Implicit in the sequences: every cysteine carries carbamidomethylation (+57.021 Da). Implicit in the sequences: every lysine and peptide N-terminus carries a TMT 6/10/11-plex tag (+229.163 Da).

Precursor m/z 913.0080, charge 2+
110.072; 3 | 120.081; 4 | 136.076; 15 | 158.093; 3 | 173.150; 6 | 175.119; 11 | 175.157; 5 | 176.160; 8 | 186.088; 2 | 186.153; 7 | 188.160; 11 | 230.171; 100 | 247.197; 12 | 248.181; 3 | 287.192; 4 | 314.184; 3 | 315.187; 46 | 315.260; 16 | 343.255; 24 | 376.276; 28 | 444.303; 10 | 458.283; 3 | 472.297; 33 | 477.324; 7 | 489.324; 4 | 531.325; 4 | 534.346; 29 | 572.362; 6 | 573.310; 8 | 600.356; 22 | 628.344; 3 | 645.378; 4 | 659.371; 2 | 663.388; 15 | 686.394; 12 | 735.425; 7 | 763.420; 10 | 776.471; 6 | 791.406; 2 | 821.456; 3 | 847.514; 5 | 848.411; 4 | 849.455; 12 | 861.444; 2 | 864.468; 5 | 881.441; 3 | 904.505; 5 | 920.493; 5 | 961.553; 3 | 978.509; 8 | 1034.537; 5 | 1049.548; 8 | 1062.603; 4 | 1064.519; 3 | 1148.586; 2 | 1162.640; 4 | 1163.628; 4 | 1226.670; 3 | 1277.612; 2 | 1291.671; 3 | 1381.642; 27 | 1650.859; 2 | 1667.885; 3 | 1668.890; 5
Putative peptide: LEQYTNAIEGTK
P(correct): 0.99
Mods: only the fixed ones
Chemical formula: C75[13C]8H135N17[15N]2O26
Calculated monoisotopic mass: 1824.0035 Da
Intensity explained: 61%
Bond coverage: 11 of 11
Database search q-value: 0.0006
Protein: Caldesmon 1 (Cald1, E9QA15)
Protein positions: 654-665
Taxon: Mus musculus
Order taken from the database: none
Peaks accounted for:
tag ion	230.17
b2	472.30
y3	534.35
y1	376.28
b1	343.26
b3	600.36
a1	315.26
Y immonium	136.08
y4	663.39
a2	444.30
b4	763.42
b7	1049.55
b6	978.51
a4	735.43
y2	477.32
a3	572.36
y5	776.47
y6	847.51
p-NH3²⁺	904.51
b5	864.47
y4-H2O	645.38
b8	1162.64
y8	1062.60
internal NA-CO	158.09
y7	961.55
b9	1291.67
internal NA	186.09

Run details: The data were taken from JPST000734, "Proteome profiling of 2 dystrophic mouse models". organism=Mus musculus. Sample conditions: strain: C57BL/6 background; material: tibialis anterior muscle; health: mixed: healthy and Duchenne muscular dystrophy models; multiplexed genotypes: wild type, mdx, mdx52 (3 mice each); fraction: IEF fraction 48. Cleavage enzyme: trypsin. MS/MS on Q Exactive, fragmentation by HCD.